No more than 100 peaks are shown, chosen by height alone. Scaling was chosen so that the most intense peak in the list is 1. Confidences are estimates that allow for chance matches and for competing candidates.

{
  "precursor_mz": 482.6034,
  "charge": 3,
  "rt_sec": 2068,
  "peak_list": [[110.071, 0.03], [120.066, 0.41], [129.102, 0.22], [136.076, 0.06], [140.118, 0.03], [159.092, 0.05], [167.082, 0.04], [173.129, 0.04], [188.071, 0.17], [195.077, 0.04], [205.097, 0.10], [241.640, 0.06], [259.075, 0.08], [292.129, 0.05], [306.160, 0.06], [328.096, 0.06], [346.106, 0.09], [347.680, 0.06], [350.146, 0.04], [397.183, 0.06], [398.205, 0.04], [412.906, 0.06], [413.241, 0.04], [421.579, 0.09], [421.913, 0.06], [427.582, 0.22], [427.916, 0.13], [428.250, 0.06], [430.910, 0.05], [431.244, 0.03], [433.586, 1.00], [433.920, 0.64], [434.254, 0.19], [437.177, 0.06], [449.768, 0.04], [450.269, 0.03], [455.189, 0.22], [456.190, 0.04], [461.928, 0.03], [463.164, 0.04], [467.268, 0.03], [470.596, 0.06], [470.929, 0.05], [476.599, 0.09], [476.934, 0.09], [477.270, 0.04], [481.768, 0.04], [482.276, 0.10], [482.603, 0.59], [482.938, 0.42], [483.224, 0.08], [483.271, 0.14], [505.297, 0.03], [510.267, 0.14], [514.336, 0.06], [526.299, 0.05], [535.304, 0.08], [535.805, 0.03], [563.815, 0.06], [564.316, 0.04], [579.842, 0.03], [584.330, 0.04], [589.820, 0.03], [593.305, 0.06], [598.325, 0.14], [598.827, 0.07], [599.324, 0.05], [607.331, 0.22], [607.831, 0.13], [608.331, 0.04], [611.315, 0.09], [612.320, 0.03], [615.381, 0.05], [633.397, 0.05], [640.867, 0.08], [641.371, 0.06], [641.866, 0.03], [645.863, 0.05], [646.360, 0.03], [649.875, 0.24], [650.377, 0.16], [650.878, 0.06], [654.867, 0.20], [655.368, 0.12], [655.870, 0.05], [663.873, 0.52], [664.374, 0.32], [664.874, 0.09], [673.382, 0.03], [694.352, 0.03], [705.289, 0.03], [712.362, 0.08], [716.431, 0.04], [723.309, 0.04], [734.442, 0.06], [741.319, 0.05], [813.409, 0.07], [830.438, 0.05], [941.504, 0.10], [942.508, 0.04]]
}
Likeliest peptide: [-17.0265]-QERITTTKKGSIT
Match probability: 0.99
Theoretical neutral mass: 1444.7886 Da
Mass error: -0.1 ppm
Share of listed intensity explained: 47%
Bond coverage: 10 of 12
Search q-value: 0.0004
From protein: ATP synthase F(1) complex subunit beta, mitochondrial (ATP5F1B, P06576)
Taxon: Homo sapiens
Order taken from the database: Q1-R3
Fragment annotation: 120.066 y1, 306.160 b5^2, 347.680 b6-H2O^2, 397.183 b3, 398.205 b7-H2O^2, 476.599 precursor-H2O^3, 476.934 precursor-H2O^3 13C, 477.270 precursor-H2O^3 13C2, 482.603 precursor^3, 482.938 precursor^3 13C, 483.271 precursor^3 13C2, 505.297 y5, 510.267 b4, 526.299 b9-H2O^2, 535.304 b9^2, 535.805 b9^2 13C, 563.815 b10^2, 564.316 b10^2 13C, 593.305 b5-H2O, 598.325 b11-H2O^2, 598.827 b11-H2O^2 13C, 599.324 b11-H2O^2 13C2, 607.331 b11^2, 607.831 b11^2 13C, 608.331 b11^2 13C2, 611.315 b5, 612.320 b5 13C, 615.381 y6-H2O, 633.397 y6, 654.867 b12-H2O^2, 655.368 b12-H2O^2 13C, 655.870 b12-H2O^2 13C2, 663.873 b12^2, 664.374 b12^2 13C, 664.874 b12^2 13C2, 694.352 b6-H2O, 712.362 b6, 716.431 y7-H2O, 734.442 y7, 813.409 b7, 941.504 b8, 942.508 b8 13C

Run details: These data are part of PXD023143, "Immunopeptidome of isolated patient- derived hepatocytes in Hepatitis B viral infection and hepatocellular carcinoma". Origin (species): Homo sapiens. Sample details: extract: HLA-I bound peptides (immunoprecipitation). No protease was used to prepare these peptides. The mass spectrometer used was Orbitrap Fusion Lumos, with HCD as the fragmentation method.